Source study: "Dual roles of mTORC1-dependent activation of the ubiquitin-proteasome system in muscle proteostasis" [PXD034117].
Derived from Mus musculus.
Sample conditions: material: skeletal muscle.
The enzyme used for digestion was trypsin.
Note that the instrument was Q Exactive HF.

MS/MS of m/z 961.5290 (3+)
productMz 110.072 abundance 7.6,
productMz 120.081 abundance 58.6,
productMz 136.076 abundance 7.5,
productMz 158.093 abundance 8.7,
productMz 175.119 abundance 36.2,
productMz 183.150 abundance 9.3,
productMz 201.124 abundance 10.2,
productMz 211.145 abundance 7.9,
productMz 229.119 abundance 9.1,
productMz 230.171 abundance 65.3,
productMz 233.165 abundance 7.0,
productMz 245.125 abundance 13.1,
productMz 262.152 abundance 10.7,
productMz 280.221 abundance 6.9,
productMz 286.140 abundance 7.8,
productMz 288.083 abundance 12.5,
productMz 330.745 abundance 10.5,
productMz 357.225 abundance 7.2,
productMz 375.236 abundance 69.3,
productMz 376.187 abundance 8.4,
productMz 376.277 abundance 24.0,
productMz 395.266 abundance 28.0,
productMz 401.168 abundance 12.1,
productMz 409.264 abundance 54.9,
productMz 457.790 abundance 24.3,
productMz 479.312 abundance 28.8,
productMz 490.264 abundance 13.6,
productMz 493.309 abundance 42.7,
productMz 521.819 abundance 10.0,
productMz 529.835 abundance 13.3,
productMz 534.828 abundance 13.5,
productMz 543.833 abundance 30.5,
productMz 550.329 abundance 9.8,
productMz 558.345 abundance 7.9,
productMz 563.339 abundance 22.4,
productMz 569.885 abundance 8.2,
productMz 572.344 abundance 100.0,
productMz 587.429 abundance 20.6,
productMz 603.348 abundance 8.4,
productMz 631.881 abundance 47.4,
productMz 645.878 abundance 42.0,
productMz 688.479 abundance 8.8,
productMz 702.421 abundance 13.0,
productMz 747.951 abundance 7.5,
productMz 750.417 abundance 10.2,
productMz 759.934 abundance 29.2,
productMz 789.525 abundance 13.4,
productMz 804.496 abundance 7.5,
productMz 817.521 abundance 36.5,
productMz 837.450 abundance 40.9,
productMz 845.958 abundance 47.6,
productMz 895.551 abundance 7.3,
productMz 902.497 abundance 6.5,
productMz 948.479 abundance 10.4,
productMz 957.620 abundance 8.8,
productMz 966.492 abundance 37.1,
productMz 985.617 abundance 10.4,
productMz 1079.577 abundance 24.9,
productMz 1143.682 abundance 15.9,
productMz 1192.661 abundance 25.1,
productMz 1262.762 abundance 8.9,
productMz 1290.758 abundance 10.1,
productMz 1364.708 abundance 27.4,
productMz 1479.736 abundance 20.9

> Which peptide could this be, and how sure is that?
#1 (tmt)-K(tmt)TEPATGFIDGDLIESFLDISR (prob. 99%)

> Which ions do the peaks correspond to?
572.34 b7²⁺, 375.24 y3, 230.17 cleaved tag, 120.08 immonium F, 409.26 b3²⁺, 845.96 b12²⁺, 493.31 b5²⁺, 645.88 b8²⁺, 837.45 y7, 966.49 y8, 817.52 b3, 175.12 y1, 543.83 b6²⁺, 759.93 b10²⁺, 1364.71 y12, 1192.66 y10, 1079.58 y9, 457.79 b4²⁺, 563.34 b7-H2O²⁺, 1479.74 y13, 587.43 b1, 1143.68 b7, 490.26 y4, 534.83 b6-H2O²⁺, 789.53 a3, 245.13 y2-NH3, 702.42 b9²⁺, 288.08 internal DGD, 401.17 internal IDGD, 262.15 y2, 985.62 b5, 948.48 y8-H2O, 750.42 y6, 201.12 internal IS, 1290.76 b8, 229.12 internal ID, 1262.76 a8, 688.48 b2, 957.62 a5, 158.09 y1-NH3, 603.35 y5, 376.19 internal FID, 286.14 internal IDG, 357.23 y3-H2O, 902.50 b13²⁺

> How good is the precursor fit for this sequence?
A theoretical m/z of 961.5232 puts the error at +6.0 ppm.

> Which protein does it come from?
DNA damage-binding protein 1 (Ddb1, Q3U1J4), residues 1081 to 1102.